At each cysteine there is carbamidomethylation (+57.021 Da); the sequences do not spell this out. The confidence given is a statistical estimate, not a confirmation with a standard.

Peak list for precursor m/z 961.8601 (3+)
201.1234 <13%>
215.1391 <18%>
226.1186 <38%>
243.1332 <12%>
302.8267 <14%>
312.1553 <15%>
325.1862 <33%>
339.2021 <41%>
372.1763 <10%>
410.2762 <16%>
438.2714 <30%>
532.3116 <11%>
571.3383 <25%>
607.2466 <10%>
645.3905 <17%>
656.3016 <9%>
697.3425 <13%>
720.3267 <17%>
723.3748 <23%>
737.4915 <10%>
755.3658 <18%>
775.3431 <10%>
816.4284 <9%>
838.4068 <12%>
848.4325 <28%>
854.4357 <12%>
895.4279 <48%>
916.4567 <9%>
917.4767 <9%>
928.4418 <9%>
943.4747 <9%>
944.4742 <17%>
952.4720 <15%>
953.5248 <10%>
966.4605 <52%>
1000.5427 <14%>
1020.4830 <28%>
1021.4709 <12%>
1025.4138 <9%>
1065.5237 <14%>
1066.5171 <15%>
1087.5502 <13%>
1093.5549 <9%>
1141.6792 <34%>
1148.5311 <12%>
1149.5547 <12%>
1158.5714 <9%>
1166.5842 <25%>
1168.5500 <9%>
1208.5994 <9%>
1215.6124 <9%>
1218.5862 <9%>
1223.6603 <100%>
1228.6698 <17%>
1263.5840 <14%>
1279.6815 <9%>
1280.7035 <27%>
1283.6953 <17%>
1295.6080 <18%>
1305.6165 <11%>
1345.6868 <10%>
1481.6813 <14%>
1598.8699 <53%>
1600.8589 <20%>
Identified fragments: 325.19 [b3] | 339.20 [internal PQL] | 410.28 [a4] | 438.27 [b4] | 571.34 [y10²⁺] | 607.25 [internal PGFSW[Dioxidation]] | 1141.68 [y10] | 1223.66 [y21²⁺] | 1598.87 [y14]
Assignment: VPQLPGFSW[Dioxidation]IKPCLSPPNIVYIGLR
Conf.: 0.30
Could also be: another sequence or form, probability 0.70
Precursor neutral mass: 2882.558 Da

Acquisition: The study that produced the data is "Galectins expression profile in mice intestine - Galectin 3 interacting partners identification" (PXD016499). Sample origin: Mus musculus. Recorded for this sample: strain: C57BL/6; material: jejunum enterocytes. Enzyme: trypsin. Fragmentation type: HCD.